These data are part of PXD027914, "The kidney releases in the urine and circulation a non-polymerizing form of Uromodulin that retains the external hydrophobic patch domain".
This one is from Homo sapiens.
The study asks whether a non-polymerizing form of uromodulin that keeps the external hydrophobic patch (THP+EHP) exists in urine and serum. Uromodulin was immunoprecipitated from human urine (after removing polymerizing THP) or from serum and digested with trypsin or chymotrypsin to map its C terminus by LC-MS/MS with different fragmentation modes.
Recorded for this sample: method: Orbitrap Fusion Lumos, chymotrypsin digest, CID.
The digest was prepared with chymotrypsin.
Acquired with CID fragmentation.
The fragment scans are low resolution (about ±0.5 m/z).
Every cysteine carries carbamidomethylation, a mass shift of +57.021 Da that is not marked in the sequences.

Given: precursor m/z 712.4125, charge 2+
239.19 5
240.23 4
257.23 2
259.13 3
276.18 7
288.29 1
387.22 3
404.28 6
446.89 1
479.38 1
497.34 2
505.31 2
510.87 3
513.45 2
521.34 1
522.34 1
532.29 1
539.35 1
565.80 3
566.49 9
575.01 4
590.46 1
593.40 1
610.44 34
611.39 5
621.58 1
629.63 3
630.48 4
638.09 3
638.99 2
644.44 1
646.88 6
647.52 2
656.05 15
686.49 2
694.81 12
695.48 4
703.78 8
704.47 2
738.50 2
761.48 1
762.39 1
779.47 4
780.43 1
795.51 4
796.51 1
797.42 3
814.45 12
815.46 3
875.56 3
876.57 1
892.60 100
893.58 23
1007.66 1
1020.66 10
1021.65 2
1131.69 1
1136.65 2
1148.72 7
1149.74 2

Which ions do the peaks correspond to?
b2-NH3 (259.13), b2 (276.18), b3-NH3 (387.22), b3 (404.28), y9²⁺ (510.87), y4 (513.45), y10²⁺ (575.01), y5 (610.44), b6 (686.49), y7 (795.51), b7-NH3 (797.42), b7 (814.45), b7+i (815.46), y8-NH3 (875.56), y8-NH3+i (876.57), y8 (892.60), y8+i (893.58), y9 (1020.66), y9+i (1021.65), b10 (1136.65), y10 (1148.72), y10+i (1149.74)

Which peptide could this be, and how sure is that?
{"FQQKPGQPPKRL": "99%"}